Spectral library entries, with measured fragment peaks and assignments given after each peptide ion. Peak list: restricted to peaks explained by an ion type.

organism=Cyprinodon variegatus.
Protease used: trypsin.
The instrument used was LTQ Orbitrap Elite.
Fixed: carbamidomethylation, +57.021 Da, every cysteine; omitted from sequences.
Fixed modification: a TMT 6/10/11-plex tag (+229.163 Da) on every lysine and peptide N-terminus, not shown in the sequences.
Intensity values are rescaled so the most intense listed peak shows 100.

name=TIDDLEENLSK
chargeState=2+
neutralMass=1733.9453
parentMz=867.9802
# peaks
230.170(100) [intact tag]
674.357(73) [b4]
559.330(44) [b3]
331.218(39) [b1]
463.307(33) [y2]
1734.948(32) [p]
1159.558(30) [b8]
303.224(21) [a1]
376.276(20) [y1]
916.475(20) [b6]
690.432(14) [y4]
787.438(12) [b5]
416.307(9) [a2]
819.474(8) [y5]
444.302(7) [b2]
END
Assignment confidence: 0.99

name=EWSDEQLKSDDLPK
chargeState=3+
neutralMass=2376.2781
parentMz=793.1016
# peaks
230.170(100) [intact tag]
473.328(64) [y2]
1791.878(53) [b11]
359.213(47) [b1]
2377.282(38) [p]
747.351(32) [b4]
586.413(27) [y3]
1004.451(24) [b6]
331.218(23) [a1]
376.276(20) [y1]
876.391(15) [b5]
903.498(9) [y6]
545.292(9) [b2]
159.092(9) [Imm-W]
976.451(8) [a6]
675.353(7) [int. KSDD]
816.465(6) [y5]
701.439(6) [y4]
632.324(6) [b3]
838.929(5) [b10²⁺]
604.325(4) [a3]
END
Assignment confidence: 0.99

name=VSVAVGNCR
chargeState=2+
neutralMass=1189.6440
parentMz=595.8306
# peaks
230.170(100) [intact tag]
1190.651(69) [p]
586.376(62) [b4]
862.420(48) [y8]
515.339(33) [b3]
416.271(29) [b2]
301.244(29) [a1]
318.123(27) [y2-NH3]
329.239(26) [b1]
676.319(19) [y6]
685.444(18) [b5]
742.463(15) [b6]
258.145(15) [int. SVA]
487.344(14) [a3]
432.166(13) [y3-NH3]
158.092(11) [y1-NH3]
506.214(11) [y4]
775.388(11) [y7]
133.043(10) [Imm-C(cam)]
856.508(9) [b7]
112.087(8) [Imm-R-NH3]
489.187(7) [y4-NH3]
605.281(6) [y5]
335.150(5) [y2]
588.255(5) [y5-NH3]
558.383(5) [a4]
449.194(4) [y3]
332.102(4) [int. GNC]
357.213(4) [int. SVAV]
388.274(4) [a2]
END
Assignment confidence: 0.99